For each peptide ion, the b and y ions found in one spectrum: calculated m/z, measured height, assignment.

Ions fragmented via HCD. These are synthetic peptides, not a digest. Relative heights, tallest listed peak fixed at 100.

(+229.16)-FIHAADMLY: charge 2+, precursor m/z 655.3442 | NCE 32
295.1652(2) = y2;349.7130(6) = b4^2
377.2386(1) = b1;385.2315(4) = b5^2
442.7450(100) = b6^2;490.3227(4) = b2
508.2653(8) = b7^2;564.8073(1) = b8^2
627.3816(3) = b3;698.4187(1) = b4
884.4828(3) = b6;1015.5233(1) = b7

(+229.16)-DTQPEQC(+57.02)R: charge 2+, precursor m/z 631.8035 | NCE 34
175.1190(56) = y1;335.1496(10) = y2
345.1971(54) = b1;446.2448(22) = b2
463.2082(42) = y3;574.3034(100) = b3
689.3035(55) = y5;800.3987(52) = b5
817.3621(16) = y6;918.4098(84) = y7
928.4573(28) = b6;1088.4880(22) = b7

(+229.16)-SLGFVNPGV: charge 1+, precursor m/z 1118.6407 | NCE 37
272.1605(18) = y3;317.2022(45) = b1
386.2034(2) = y4;430.2863(30) = b2
487.3078(94) = b3;634.3762(100) = b4
733.4446(27) = b5;847.4875(26) = b6

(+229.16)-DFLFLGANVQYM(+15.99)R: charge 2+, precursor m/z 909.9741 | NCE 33
175.1190(40) = y1;345.1971(100) = b1
492.2656(86) = b2;605.3496(96) = b3
752.4180(87) = b4;865.5021(60) = b5
922.5236(28) = b6;954.4462(11) = y8
993.5607(29) = b7;1067.5303(6) = y9
1107.6036(41) = b8;1206.6720(35) = b9
1214.5986(5) = y10;1334.7306(27) = b10

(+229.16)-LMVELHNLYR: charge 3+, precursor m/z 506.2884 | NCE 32
175.1190(10) = y1;338.1823(7) = y2
343.2543(9) = b1;351.6877(52) = y5^2
408.2298(20) = y6^2;451.2664(17) = y3
472.7511(1) = y7^2;474.2948(23) = b2
476.7780(12) = b6^2;533.7995(16) = b7^2
565.3093(75) = y4;573.3632(27) = b3
587.8055(3) = y9^2;590.3415(5) = b8^2
671.8732(1) = b9^2;702.4058(100) = b4
815.4898(48) = b5;944.4948(6) = y7
1043.5632(2) = y8;1174.6038(1) = y9

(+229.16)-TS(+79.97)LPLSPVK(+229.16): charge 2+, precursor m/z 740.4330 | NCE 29
330.2181(1) = y4^2;331.2179(40) = b1
376.2757(59) = y1;435.2865(2) = y6^2
475.3441(3) = y2;498.2162(36) = b2
572.3969(75) = y3;611.3003(24) = b3
659.4290(34) = y4;772.5130(5) = y5
821.4371(7) = b5;869.5658(100) = y6
908.4692(3) = b6;982.6498(24) = y7
1104.5903(3) = b8;1149.6482(1) = y8

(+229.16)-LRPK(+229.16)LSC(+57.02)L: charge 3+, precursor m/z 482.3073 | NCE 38
132.1019(56) = y1;250.1813(64) = b2^2
292.1326(100) = y2;343.2543(48) = b1
379.1646(20) = y3;425.2569(8) = y5^2
473.7833(36) = y6^2;499.3554(32) = b2
551.8339(36) = y7^2;577.3947(16) = b6^2
596.4081(16) = b3;946.5593(36) = y6

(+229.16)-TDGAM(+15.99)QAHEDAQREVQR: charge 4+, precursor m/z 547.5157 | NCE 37
175.1190(36) = y1;303.1775(8) = y2
331.2179(6) = b1;344.1985(2) = y5^2
402.2459(15) = y3;408.2278(2) = y6^2
423.2094(24) = y10^3;443.7463(64) = y7^2
446.2448(33) = b2;446.8885(4) = y11^3
501.2598(26) = y8^2;503.2663(64) = b3
531.2885(14) = y4;562.2655(1) = y14^3
565.7811(43) = y9^2;574.3034(100) = b4
634.3105(54) = y10^2;651.2851(2) = b10^2
669.8291(35) = y11^2;721.3388(12) = b5
733.8584(8) = y12^2;849.3974(3) = b6
886.4854(3) = y7;920.4345(3) = b7

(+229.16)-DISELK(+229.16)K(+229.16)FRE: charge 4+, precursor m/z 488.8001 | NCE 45
148.0604(4) = y1;304.1616(9) = y2
345.1971(100) = b1;389.2534(2) = y5^3
404.7476(3) = y4^2;426.9481(10) = y6^3
451.2299(8) = y3;458.2812(36) = b2
469.9623(2) = y7^3;498.9730(5) = y8^3
501.3234(16) = b7^3;536.6677(17) = y9^3
545.3132(29) = b3;550.3462(17) = b8^3
572.8525(13) = b6^2;583.3765(3) = y5^2
639.9185(4) = y6^2;674.3558(32) = b4
704.4398(3) = y7^2;747.9559(10) = y8^2
787.4399(6) = b5;808.4879(1) = y4

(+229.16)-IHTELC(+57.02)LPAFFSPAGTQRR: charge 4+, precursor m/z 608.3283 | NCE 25
291.1841(2) = b3^2;355.7054(11) = b4^2
412.2474(11) = b5^2;445.5703(21) = y12^3
480.3132(3) = b2;483.2650(5) = y13^3
492.2627(33) = b6^2;510.2727(3) = y9^2
548.8047(13) = b7^2;574.3032(1) = y15^3
583.8069(7) = y10^2;597.3311(1) = b8^2
619.3254(6) = y11^2;632.8497(2) = b9^2
667.8518(100) = y12^2;710.4034(4) = b4
724.3939(11) = y13^2;804.4092(14) = y14^2
823.4875(4) = b5;860.9512(9) = y15^2
925.4725(1) = y16^2;983.5182(4) = b6
1096.6022(7) = b7